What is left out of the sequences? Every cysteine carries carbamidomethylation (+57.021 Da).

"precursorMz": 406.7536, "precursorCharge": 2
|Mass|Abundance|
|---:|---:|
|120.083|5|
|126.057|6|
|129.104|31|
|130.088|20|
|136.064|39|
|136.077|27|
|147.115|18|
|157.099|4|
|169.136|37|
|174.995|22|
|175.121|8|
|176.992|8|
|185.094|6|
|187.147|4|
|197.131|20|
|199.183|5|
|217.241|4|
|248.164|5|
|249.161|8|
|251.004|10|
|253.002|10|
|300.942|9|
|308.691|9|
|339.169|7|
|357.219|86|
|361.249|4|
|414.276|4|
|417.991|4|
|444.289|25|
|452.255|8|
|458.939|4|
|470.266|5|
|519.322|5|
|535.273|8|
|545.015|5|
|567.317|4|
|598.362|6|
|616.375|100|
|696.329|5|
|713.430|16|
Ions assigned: y6 at 616.375; y7²⁺ at 357.219; a2 at 169.136; y1-H2O at 129.104; y4-H2O at 444.289; y1-NH3 at 130.088; b2 at 197.131; y1 at 147.115; y7 at 713.430; y6²⁺ at 308.691; b5 at 452.255; y6-H2O at 598.362; int PGTTI at 470.266; y5 at 519.322; y3 at 361.249; int PPGTTI at 567.317
Top candidate: VPPGTTIK
How sure: 99%
Elemental formula: C37H65N9O11; Calculated mass: 811.4804 Da; Mass error: +15.1 ppm; Share of listed intensity explained: 64%; Bond coverage: 5 of 7; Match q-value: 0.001; Species: Carnobacterium maltaromaticum; Order not fixed by the main ion series: G4-T5, T6-I7

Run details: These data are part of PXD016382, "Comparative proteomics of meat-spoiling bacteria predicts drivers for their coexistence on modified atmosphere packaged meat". Recorded for this sample: material: bacterial cells; medium: meat simulation medium; time: exponential growth phase. Enzyme: trypsin. Data were collected with HCD fragmentation on Q Exactive HF-X.